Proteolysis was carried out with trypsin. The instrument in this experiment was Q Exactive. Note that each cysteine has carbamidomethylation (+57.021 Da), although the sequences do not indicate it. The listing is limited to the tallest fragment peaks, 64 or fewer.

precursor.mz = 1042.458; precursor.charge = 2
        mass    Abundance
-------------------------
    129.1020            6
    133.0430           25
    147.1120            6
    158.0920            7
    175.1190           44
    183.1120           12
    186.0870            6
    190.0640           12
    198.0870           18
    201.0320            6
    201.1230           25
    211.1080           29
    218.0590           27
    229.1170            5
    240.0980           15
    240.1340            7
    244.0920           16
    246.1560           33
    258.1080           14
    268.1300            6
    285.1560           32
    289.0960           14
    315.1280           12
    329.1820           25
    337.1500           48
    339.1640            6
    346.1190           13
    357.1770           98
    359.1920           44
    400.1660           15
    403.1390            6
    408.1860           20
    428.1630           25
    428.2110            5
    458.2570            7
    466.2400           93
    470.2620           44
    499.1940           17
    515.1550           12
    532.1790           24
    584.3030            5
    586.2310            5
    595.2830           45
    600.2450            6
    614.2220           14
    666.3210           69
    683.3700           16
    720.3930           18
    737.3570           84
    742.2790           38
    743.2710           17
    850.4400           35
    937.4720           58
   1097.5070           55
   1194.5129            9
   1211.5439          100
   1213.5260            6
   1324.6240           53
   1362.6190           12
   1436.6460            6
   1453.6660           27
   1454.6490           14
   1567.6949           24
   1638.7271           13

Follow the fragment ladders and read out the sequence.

The 2+ precursor at m/z 1042.458 corresponds to a neutral mass of 2082.901 Da.

The y series goes from the C-terminus, and its starting value is water plus a proton (19.018):
y1 175.1190: +156.1012 = R
y2 246.1560: +71.0370 = A
y4 466.2400: +220.0840 = a gap that could be G + Y
y5 595.2830: +129.0430 = E
y6 666.3210: +71.0380 = A
y7 737.3570: +71.0360 = A
y8 850.4400: +113.0830 = L/I
y9 937.4720: +87.0320 = S
y10 1097.5070: +160.0350 = C(+57.02)
y11 1211.5439: +114.0369 = N
y12 1324.6240: +113.0801 = L/I
y13 1453.6660: +129.0420 = E
y14 1567.6949: +114.0289 = N
The last y ion falls 516.21 short of MH+, which corresponds to an unresolved gap

So far the sequence reads [gap 516.21]NELNCSLAAE[gap 220.0840]AR, with masses in place of the unread parts. Leu and Ile weigh the same, so both are written L.

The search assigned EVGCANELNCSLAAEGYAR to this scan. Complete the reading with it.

516.21: EVGC[+57.0215]A, 516.200 by calculation
220.0840: GY, 220.085 by calculation
Peptide mass: 2082.910 Da (calculated).

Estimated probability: 0.99
Marked peaks: {"imm(C(cam))": 133.0430, "y1-NH3": 158.0920, "y1": 175.1190, "internal-AN": 186.0870, "internal-GC-CO": 190.0640, "a2": 201.1230, "b2-H2O": 211.1080, "internal-GC": 218.0590, "b2": 229.1170, "internal-AEG-H2O": 240.0980, "internal-NE": 244.0920, "y2": 246.1560, "internal-AEG": 258.1080, "b3-H2O": 268.1300, "internal-GCA": 289.0960, "internal-ANE": 315.1280, "internal-NEL-H2O": 339.1640, "internal-CAN": 346.1190, "internal-NEL": 357.1770, "internal-GCAN": 403.1390, "b4-H2O": 428.1630, "internal-ANEL": 428.2110, "y4": 466.2400, "b5-H2O": 499.1940, "y5": 595.2830, "b6-NH3": 614.2220, "y6": 666.3210, "y7": 737.3570, "b7-H2O": 742.2790, "b7-NH3": 743.2710, "y8": 850.4400, "y9": 937.4720, "y10": 1097.5070, "y11-NH3": 1194.5129, "y11": 1211.5439, "y12": 1324.6240, "y13-NH3": 1436.6460, "y13": 1453.6660, "y14": 1567.6949}